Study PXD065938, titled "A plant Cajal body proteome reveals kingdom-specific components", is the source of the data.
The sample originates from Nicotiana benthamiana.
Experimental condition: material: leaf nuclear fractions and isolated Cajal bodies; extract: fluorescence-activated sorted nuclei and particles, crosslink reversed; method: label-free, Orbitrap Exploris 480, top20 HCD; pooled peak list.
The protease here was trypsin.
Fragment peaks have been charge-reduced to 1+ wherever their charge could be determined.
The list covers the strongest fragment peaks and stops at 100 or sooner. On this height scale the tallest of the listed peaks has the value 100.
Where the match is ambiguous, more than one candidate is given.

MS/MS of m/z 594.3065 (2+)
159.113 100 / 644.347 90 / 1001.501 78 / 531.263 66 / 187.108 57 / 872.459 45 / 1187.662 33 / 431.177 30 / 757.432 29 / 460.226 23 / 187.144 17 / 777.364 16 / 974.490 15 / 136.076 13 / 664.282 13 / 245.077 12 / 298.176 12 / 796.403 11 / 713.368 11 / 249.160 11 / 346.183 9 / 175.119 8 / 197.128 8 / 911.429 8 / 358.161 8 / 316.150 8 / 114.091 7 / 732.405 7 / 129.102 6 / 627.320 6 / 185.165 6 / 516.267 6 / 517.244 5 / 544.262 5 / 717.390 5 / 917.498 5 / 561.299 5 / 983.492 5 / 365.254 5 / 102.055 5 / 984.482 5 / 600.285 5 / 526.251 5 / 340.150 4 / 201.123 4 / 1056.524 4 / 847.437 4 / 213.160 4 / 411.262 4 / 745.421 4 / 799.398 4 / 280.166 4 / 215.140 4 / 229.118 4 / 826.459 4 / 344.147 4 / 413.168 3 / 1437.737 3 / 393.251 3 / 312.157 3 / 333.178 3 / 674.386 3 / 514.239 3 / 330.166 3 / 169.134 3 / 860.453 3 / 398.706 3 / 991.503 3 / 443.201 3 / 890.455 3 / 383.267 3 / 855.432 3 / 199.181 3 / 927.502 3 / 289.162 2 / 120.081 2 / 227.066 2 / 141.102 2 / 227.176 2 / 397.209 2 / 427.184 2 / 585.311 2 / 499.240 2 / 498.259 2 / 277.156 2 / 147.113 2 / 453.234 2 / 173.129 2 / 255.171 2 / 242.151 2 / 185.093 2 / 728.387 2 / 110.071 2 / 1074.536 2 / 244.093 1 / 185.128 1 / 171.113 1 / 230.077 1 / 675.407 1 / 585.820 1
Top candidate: SVEDILANGNR
Estimated confidence: 99%
Modified residues: none
Formula: C48H82N16O19
Calculated mass: 1186.5942 Da
Error: +3.6 ppm
Intensity explained: 66%
Measured neutral mass: 1186.598 Da
Order not fixed by the main ion series: S1-V2
Fragment ions:
imm. E: 102.055
a2: 159.113
y1: 175.119
int. LA: 185.128
b2: 187.108
int. IL-28: 199.181
int. VE-28: 201.123
int. ED-18: 227.066
int. IL: 227.176
int. VE: 229.118
int. ED: 245.077
y2: 289.162
b3: 316.150
int. EDI-18: 340.150
int. VED: 344.147
y3: 346.183
int. EDI: 358.161
b4-18: 413.168
b4: 431.177
y4-17: 443.201
y4: 460.226
y5-17: 514.239
a5: 516.267
b5-18: 526.251
y5: 531.263
b5: 544.262
y6-17: 627.320
y6: 644.347
b7: 728.387
y7: 757.432
y8-17: 855.432
y8: 872.459
y9-18: 983.492
y9-17: 984.482
y9: 1001.501